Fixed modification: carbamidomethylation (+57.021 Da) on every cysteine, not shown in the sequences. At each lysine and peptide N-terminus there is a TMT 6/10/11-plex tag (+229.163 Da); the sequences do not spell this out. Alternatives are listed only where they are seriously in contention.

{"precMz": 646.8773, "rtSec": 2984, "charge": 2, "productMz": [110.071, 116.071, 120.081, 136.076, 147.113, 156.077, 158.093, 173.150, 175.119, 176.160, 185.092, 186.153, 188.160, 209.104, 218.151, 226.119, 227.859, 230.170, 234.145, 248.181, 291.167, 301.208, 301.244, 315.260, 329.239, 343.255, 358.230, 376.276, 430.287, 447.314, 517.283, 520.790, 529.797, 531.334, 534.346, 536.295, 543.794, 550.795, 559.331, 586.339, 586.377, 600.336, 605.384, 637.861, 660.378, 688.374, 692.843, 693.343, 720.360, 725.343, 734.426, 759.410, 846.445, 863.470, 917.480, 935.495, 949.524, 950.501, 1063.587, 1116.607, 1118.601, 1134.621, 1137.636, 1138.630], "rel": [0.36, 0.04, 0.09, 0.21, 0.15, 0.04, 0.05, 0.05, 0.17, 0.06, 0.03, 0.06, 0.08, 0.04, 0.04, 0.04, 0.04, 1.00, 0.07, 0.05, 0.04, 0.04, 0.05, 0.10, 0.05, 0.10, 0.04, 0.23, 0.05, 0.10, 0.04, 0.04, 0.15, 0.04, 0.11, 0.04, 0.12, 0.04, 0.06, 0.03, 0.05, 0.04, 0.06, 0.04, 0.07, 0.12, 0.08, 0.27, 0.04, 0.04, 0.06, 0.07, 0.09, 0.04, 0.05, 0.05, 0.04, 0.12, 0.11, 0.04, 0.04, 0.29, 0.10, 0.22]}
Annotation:
- 376.276: y1
- 447.314: y2
- 534.346: y3
- 605.384: y4
- 734.426: y5
- 863.470: y6
- 950.501: y7
- 343.255: b1
- 430.287: b2
- 559.331: b3
- 688.374: b4
- 759.410: b5
- 846.445: b6
- 917.480: b7
- 315.260: a1
- 531.334: a3
- 660.378: a4
- 230.170: tag ion
Match: LSEEASAK [0.99]
Modifications: only the fixed ones; Molecular formula: C50[13C]8H99N11[15N]2O19; Monoisotopic mass: 1291.7389 Da; Matched intensity: 39%; Bond coverage: 7 of 7; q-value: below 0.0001; From protein: Homeotic protein female sterile (fs(1)h, P13709); Position in protein: 674-681; Order not shown by the fragments: none

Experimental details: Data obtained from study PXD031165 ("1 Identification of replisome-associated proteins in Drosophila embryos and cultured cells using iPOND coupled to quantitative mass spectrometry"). Sample from Drosophila melanogaster. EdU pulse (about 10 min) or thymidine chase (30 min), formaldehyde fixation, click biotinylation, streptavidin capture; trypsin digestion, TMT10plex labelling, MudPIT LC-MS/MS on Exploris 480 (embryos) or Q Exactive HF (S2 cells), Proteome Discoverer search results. The sample: extract: iPOND streptavidin pull-down of EdU-labelled nascent chromatin; multiplexed conditions: EdU pulse and thymidine chase replicates. The proteins underwent trypsin digestion. Precursors were fragmented using HCD.